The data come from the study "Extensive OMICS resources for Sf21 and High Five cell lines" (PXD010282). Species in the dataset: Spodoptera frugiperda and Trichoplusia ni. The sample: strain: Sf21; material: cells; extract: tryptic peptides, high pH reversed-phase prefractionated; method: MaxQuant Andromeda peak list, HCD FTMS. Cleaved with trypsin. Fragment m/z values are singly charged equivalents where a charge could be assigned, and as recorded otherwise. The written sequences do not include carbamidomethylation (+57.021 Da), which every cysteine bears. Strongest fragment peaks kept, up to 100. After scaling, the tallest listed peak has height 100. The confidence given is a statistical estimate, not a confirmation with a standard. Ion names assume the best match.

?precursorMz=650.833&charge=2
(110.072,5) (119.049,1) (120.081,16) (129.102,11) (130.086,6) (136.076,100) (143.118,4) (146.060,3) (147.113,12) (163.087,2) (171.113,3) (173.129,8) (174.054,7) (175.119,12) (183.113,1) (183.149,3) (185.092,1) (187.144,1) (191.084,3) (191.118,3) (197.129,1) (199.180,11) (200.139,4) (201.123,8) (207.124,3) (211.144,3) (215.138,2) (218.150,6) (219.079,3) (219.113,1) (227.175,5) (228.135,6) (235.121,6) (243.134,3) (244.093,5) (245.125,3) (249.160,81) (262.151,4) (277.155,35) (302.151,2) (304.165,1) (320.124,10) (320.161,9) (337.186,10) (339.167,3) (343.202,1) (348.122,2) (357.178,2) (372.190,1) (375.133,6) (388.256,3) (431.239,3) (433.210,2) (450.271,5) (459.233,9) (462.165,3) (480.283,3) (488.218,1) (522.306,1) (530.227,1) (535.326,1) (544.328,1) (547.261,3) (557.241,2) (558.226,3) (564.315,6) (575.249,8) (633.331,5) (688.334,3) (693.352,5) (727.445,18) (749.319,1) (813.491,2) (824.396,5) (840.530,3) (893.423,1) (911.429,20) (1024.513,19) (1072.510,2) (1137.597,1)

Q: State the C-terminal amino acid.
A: That is lysine (K).

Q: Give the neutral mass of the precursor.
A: 1299.651 Da, obtained as 2 × (m/z − 1.00728).

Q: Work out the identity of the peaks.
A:
147.113 y1
337.186 y2
450.271 y3
564.315 y4
693.352 y5
824.396 y6
911.429 y7
1024.513 y8
1137.597 y9
277.155 b2
129.102 y1-H2O
130.086 y1-NH3
320.161 y2-NH3
893.423 y7-H2O
249.160 a2
173.129 int(LS-CO)
183.113 int(LS-H2O)
191.084 int(SM-CO)
199.180 int(LL-CO)
200.139 int(NL-CO)
201.123 int(LS)
219.079 int(SM)
227.175 int(LL)
228.135 int(NL)
244.093 int(EN)
304.165 int(LW[Trp->Kynurenin])
339.167 int(ENL-H2O)
348.122 int(SME)
357.178 int(ENL)
375.133 int(MEN)
462.165 int(SMEN)
488.218 int(MENL)
136.076 imm Y

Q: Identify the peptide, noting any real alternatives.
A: YLLSMENLW[Trp->Kynurenin]K
Estimated confidence: 0.90

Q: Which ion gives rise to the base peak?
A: You are looking at imm Y at m/z 136.076, which corresponds to the immonium ion of tyrosine.